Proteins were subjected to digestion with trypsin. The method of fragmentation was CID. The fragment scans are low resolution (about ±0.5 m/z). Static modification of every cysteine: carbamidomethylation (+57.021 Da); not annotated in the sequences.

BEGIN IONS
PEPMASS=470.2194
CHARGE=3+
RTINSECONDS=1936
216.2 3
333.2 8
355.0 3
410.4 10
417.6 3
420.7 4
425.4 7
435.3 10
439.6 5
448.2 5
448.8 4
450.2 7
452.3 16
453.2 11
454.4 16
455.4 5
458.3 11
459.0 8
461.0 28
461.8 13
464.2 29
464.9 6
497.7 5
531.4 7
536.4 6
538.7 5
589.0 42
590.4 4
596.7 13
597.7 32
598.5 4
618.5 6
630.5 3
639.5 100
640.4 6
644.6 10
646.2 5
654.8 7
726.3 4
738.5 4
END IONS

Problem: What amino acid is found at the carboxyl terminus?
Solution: Lysine (K)

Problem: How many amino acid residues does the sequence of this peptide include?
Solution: 11 residues.

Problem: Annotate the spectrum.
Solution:
333.2: y2+
410.4: y6++
461.0: b4+
464.2: precursor-H2O+++
531.4: y8++
538.7: b9++
589.0: y9++
639.5: y10++

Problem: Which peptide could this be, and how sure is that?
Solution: MTDLEDKNEWK
Confidence in the match: very high

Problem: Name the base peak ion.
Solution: Identity of m/z 639.5: y10++ - the last 10 residues (TDLEDKNEWK), charge 2+.

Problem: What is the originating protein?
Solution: Vesicular integral-membrane protein VIP36 (LMAN2, Q12907), residues 227 to 237.

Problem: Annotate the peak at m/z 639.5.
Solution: The ion y10++ accounts for m/z 639.5: the last 10 residues (TDLEDKNEWK), charge 2+.